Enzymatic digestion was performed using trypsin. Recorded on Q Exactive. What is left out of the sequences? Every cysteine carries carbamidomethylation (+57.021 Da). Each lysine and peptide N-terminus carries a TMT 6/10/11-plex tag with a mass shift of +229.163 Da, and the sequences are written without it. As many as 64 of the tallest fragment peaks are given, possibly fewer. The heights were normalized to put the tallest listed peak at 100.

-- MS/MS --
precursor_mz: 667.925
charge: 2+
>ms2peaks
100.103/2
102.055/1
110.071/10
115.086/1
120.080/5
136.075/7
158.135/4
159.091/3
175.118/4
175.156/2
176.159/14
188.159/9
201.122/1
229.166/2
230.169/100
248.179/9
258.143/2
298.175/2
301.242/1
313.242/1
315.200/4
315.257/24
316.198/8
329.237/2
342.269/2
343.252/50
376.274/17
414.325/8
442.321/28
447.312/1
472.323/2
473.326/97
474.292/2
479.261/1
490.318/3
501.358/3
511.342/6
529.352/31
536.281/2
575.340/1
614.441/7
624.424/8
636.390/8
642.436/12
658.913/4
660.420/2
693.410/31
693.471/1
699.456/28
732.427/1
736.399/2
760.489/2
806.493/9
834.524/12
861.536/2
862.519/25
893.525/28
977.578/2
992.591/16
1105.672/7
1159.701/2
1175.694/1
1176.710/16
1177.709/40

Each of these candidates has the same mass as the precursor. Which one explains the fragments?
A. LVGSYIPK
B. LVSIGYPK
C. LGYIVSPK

The answer is LVSIGYPK, option B. How many b and y ions match? 7 for A, 13 for B and 5 for C.

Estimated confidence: 0.99
Identified fragments: 136.075 imm Y, 201.122 int(SI), 230.169 whole tag, 258.143 int(SIG), 315.257 a1, 343.252 b1, 376.274 y1, 414.325 a2, 442.321 b2, 473.326 y2, 501.358 a3, 511.342 b3-H2O, 529.352 b3, 614.441 a4, 624.424 b4-H2O, 636.390 y3, 642.436 b4, 658.913 precursor-H2O^2, 693.410 y4, 699.456 b5, 806.493 y5, 834.524 a6, 862.519 b6, 893.525 y6, 992.591 y7